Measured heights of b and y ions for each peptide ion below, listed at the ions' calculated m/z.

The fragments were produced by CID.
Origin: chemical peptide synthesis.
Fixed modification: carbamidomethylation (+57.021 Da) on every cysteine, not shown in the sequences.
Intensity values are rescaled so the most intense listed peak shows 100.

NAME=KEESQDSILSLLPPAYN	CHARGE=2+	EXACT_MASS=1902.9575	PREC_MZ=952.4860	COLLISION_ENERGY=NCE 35
[1343.705, 100%] (b12),
[561.267, 83%] (y5),
[1230.621, 17%] (b11),
[674.351, 14%] (y6),
[1030.505, 8%] (b9),
[886.459, 7%] (b16++),
[917.421, 4%] (b8),
[874.467, 4%] (y8),
[464.214, 3%] (y4),
[987.551, 3%] (y9),
[1117.537, 2%] (b10),
[787.435, 2%] (y7),
[1440.758, 2%] (b13),
[804.928, 2%] (b15++),
[717.305, 1%] (b6),
[1608.848, 1%] (b15),
[296.124, 1%] (y2),
[1187.667, 1%] (y11),
[602.278, 1%] (b5),
[1100.635, 1%] (y10),
[720.883, 1%] (b13++),
[1517.785, 1%] (y14),
[474.219, 1%] (b4),
[559.272, 1%] (b10++),
[1302.694, 1%] (y12),
[387.187, 1%] (b3),
[1646.827, 1%] (y15),
[367.161, 1%] (y3),
[769.409, 1%] (b14++),
[1430.753, 1%] (y13),
[672.356, 1%] (b12++),
[615.814, 1%] (b11++),
[1537.811, 1%] (b14),
[459.214, 1%] (b8++),
[1775.870, 1%] (y16)

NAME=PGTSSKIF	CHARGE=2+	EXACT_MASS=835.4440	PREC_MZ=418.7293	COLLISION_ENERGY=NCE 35
[336.190, 100%] (b7++),
[558.288, 85%] (b6),
[166.086, 56%] (y1),
[739.398, 56%] (y7),
[671.372, 52%] (b7),
[682.377, 51%] (y6),
[279.170, 43%] (y2),
[581.329, 32%] (y5),
[155.081, 22%] (b2),
[256.129, 16%] (b3),
[494.297, 15%] (y4),
[343.161, 11%] (b4),
[430.193, 6%] (b5),
[407.265, 6%] (y3),
[341.692, 3%] (y6++),
[370.203, 3%] (y7++),
[291.168, 1%] (y5++)

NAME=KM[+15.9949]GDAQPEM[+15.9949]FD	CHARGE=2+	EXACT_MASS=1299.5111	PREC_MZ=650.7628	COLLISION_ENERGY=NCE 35
[584.244, 100%] (b10++),
[1020.412, 29%] (b9),
[519.223, 25%] (b5),
[428.149, 22%] (y3),
[281.113, 17%] (y2),
[873.377, 16%] (b8),
[510.710, 14%] (b9++),
[448.186, 12%] (b4),
[782.303, 8%] (y6),
[853.340, 6%] (y7),
[1025.388, 4%] (y9),
[557.191, 4%] (y4),
[744.334, 3%] (b7),
[276.138, 3%] (b2),
[968.367, 2%] (y8),
[1172.423, 2%] (y10),
[654.244, 1%] (y5),
[437.192, 1%] (b8++),
[333.159, 1%] (b3),
[1167.481, 1%] (b10),
[260.115, 1%] (b5++),
[647.282, 1%] (b6),
[324.145, 1%] (b6++)

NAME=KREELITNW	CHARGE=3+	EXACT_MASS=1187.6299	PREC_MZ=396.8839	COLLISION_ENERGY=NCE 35
[385.232, 100%] (b6++),
[492.777, 28%] (b8++),
[205.097, 6%] (y1),
[435.756, 2%] (b7++),
[530.775, 1%] (y8++),
[328.690, 1%] (b5++),
[319.140, 1%] (y2),
[420.188, 1%] (y3),
[272.148, 1%] (b4++),
[543.289, 1%] (b4),
[414.246, 1%] (b3),
[656.373, 1%] (b5),
[285.203, 1%] (b2),
[769.457, 1%] (b6),
[143.105, 1%] (b2++),
[870.504, 1%] (b7),
[533.272, 1%] (y4),
[646.356, 1%] (y5)

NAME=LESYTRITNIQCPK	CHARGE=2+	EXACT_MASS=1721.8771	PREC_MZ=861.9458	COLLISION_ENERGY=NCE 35
[740.882, 100%] (y12++),
[1319.695, 55%] (b11),
[1479.726, 55%] (b12),
[1191.637, 34%] (b10),
[1480.758, 32%] (y12),
[645.339, 29%] (y5),
[750.378, 22%] (b6),
[532.255, 21%] (y4),
[1078.553, 19%] (b9),
[759.382, 19%] (y6),
[404.196, 17%] (y3),
[697.366, 15%] (y11++),
[805.404, 15%] (y13++),
[973.514, 13%] (y8),
[565.311, 9%] (y9++),
[615.835, 9%] (y10++),
[596.322, 9%] (b10++),
[964.510, 9%] (b8),
[660.351, 6%] (b11++),
[539.780, 5%] (b9++),
[594.277, 5%] (b5),
[740.367, 5%] (b12++),
[1393.726, 5%] (y11),
[244.166, 5%] (y2),
[493.229, 5%] (b4),
[1129.615, 4%] (y9),
[487.260, 4%] (y8++),
[1230.662, 4%] (y10),
[330.166, 4%] (b3),
[432.235, 3%] (b7++),
[243.134, 1%] (b2),
[1576.779, 1%] (b13)

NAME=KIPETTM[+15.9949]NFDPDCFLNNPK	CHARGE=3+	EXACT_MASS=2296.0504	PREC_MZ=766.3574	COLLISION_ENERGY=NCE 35
[552.761, 100%] (y9++),
[1104.514, 41%] (y9),
[1193.551, 35%] (b10),
[597.279, 27%] (b10++),
[610.274, 14%] (y10++),
[1219.541, 12%] (y10),
[539.766, 12%] (b9++),
[585.336, 11%] (y5),
[732.404, 9%] (y6),
[472.251, 7%] (y4),
[892.435, 6%] (y7),
[1078.524, 6%] (b9),
[783.334, 5%] (b13++),
[915.395, 4%] (y15++),
[242.186, 4%] (b2),
[703.319, 4%] (b12++),
[1007.461, 4%] (y8),
[931.455, 3%] (b8),
[446.721, 3%] (y7++),
[740.830, 3%] (y12++),
[683.808, 3%] (y11++),
[358.208, 3%] (y3),
[817.412, 2%] (b7),
[569.329, 2%] (b5),
[864.871, 2%] (y14++),
[468.282, 2%] (b4),
[814.348, 2%] (y13++),
[670.377, 2%] (b6),
[244.166, 2%] (y2),
[466.231, 1%] (b8++),
[1405.630, 1%] (b12),
[1075.980, 1%] (b18++),
[979.917, 1%] (y16++),
[645.805, 1%] (b11++),
[504.234, 1%] (y8++),
[1366.610, 1%] (y11),
[409.210, 1%] (b7++),
[339.239, 1%] (b3),
[1290.604, 1%] (b11),
[1565.661, 1%] (b13),
[293.171, 1%] (y5++),
[366.706, 1%] (y6++),
[1712.729, 1%] (b14),
[1728.736, 1%] (y14)

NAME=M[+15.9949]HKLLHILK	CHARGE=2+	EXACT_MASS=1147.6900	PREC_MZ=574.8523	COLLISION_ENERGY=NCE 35
[501.799, 100%] (b8++),
[864.603, 50%] (y7),
[736.508, 47%] (y6),
[510.340, 44%] (y4),
[889.508, 35%] (b7),
[445.257, 34%] (b7++),
[285.102, 26%] (b2),
[1002.592, 24%] (b8),
[260.197, 19%] (y2),
[623.424, 18%] (y5),
[639.365, 17%] (b5),
[776.424, 14%] (b6),
[413.197, 13%] (b3),
[526.281, 12%] (b4),
[373.281, 12%] (y3),
[1001.662, 6%] (y8),
[388.715, 3%] (b6++),
[432.805, 2%] (y7++),
[255.674, 1%] (y4++),
[312.216, 1%] (y5++),
[320.186, 1%] (b5++)

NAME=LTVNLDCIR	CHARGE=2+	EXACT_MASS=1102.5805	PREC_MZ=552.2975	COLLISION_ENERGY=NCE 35
[563.261, 100%] (y4),
[790.388, 97%] (y6),
[889.456, 78%] (y7),
[445.232, 52%] (y7++),
[676.345, 47%] (y5),
[448.234, 25%] (y3),
[215.139, 20%] (b2),
[541.334, 16%] (b5),
[428.250, 14%] (b4),
[656.361, 9%] (b6),
[990.504, 8%] (y8),
[495.755, 7%] (y8++),
[288.203, 7%] (y2),
[175.119, 7%] (y1),
[929.476, 5%] (b8),
[395.697, 2%] (y6++),
[816.392, 2%] (b7),
[314.207, 2%] (b3),
[338.676, 1%] (y5++),
[282.134, 1%] (y4++)

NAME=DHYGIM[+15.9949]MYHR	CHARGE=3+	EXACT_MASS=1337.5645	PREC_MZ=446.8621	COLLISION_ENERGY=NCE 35
[543.747, 100%] (y8++),
[606.282, 38%] (y4),
[253.093, 28%] (b2),
[475.241, 28%] (y3),
[377.162, 24%] (y5++),
[586.262, 23%] (b5),
[312.178, 20%] (y2),
[462.215, 18%] (y7++),
[367.152, 15%] (b6++),
[733.297, 9%] (b6),
[416.156, 9%] (b3),
[303.644, 5%] (y4++),
[175.119, 5%] (y1),
[473.178, 5%] (b4),
[753.317, 4%] (y5),
[582.734, 4%] (b9++),
[433.704, 4%] (y6++),
[864.338, 4%] (b7),
[238.124, 4%] (y3++),
[432.673, 3%] (b7++),
[612.276, 1%] (y9++),
[514.204, 1%] (b8++),
[156.593, 1%] (y2++),
[1027.401, 1%] (b8),
[237.093, 1%] (b4++),
[866.401, 1%] (y6),
[293.635, 1%] (b5++),
[923.423, 1%] (y7)

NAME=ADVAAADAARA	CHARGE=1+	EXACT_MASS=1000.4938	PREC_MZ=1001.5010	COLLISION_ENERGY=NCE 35
[815.437, 100%] (y9),
[930.464, 22%] (y10),
[388.230, 17%] (y4),
[912.453, 8%] (b10),
[317.193, 2%] (y3),
[685.315, 2%] (b8),
[614.278, 2%] (b7),
[716.369, 1%] (y8),
[503.257, 1%] (y5),
[756.352, 1%] (b9),
[428.214, 1%] (b5),
[645.331, 1%] (y7),
[499.251, 1%] (b6),
[574.294, 1%] (y6),
[357.177, 1%] (b4),
[286.140, 1%] (b3)

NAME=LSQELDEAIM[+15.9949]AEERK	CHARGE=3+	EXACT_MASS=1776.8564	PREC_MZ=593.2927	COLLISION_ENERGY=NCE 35
[832.893, 100%] (y14++),
[789.377, 81%] (y13++),
[725.348, 73%] (y12++),
[660.827, 23%] (y11++),
[604.285, 16%] (y10++),
[546.771, 9%] (y9++),
[201.123, 8%] (b2),
[482.250, 6%] (y8++),
[815.378, 5%] (b7),
[458.225, 5%] (b4),
[571.309, 4%] (b5),
[686.336, 4%] (b6),
[816.383, 3%] (b14++),
[303.214, 2%] (y2),
[390.189, 2%] (y6++),
[446.731, 2%] (y7++),
[886.415, 2%] (b8),
[432.257, 2%] (y3),
[779.372, 2%] (y6),
[329.182, 1%] (b3),
[632.336, 1%] (y5),
[999.499, 1%] (b9),
[1146.535, 1%] (b10),
[1092.535, 1%] (y9),
[892.456, 1%] (y7),
[963.493, 1%] (y8),
[1346.614, 1%] (b12),
[1217.572, 1%] (b11),
[281.153, 1%] (y4++),
[1449.689, 1%] (y12),
[1207.562, 1%] (y10),
[1320.646, 1%] (y11)

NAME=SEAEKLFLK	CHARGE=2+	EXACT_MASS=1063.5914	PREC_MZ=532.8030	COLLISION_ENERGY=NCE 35
[424.766, 100%] (y7++),
[848.524, 83%] (y7),
[918.493, 35%] (b8),
[648.444, 34%] (y5),
[777.487, 30%] (y6),
[217.082, 27%] (b2),
[520.349, 21%] (y4),
[805.409, 19%] (b7),
[407.265, 18%] (y3),
[489.287, 12%] (y8++),
[658.341, 12%] (b6),
[288.119, 11%] (b3),
[260.197, 8%] (y2),
[417.162, 8%] (b4),
[389.247, 4%] (y6++),
[545.257, 3%] (b5),
[324.726, 1%] (y5++),
[977.567, 1%] (y8),
[459.750, 1%] (b8++),
[273.132, 1%] (b5++),
[403.208, 1%] (b7++)